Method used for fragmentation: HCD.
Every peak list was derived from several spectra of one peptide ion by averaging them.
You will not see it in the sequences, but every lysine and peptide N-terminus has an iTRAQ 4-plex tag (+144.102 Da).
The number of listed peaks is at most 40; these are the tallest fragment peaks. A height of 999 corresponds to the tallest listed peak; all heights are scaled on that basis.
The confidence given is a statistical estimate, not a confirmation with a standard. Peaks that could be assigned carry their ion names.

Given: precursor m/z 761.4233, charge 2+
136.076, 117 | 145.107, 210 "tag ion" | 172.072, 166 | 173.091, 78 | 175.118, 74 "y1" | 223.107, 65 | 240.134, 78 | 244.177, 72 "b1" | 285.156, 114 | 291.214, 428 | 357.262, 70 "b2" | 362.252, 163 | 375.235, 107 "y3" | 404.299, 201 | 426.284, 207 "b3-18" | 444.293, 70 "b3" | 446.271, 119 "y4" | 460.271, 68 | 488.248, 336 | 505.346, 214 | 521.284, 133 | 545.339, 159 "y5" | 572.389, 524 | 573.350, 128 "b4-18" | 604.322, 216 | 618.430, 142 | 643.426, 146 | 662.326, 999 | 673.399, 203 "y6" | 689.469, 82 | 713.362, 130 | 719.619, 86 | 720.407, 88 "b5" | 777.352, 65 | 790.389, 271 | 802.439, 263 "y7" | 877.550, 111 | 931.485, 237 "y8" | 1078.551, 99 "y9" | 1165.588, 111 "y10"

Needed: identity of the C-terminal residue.
R (arginine).

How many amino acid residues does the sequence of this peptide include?
12 residues in total.

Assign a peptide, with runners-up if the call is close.
VISFEEQVASIR
Conf.: firm, 99%